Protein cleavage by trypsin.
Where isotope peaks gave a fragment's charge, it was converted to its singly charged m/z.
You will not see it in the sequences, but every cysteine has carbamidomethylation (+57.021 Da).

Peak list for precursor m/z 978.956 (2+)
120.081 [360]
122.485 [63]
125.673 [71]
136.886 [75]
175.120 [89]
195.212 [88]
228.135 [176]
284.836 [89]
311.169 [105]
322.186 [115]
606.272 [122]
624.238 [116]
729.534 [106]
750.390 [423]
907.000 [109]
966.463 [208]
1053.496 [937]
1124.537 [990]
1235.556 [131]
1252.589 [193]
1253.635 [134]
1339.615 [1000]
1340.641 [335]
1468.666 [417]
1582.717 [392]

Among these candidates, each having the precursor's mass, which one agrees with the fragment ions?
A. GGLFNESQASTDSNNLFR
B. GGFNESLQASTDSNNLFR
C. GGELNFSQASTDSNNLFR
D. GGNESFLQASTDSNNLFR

(A)

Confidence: very high
What each peak is: immonium F (120.081); y1 (175.120); b3 (228.135); y2 (322.186); y6 (750.390); y8 (966.463); y9 (1053.496); y10 (1124.537); y11-NH3 (1235.556); y11 (1252.589); y12 (1339.615); y13 (1468.666); y14 (1582.717)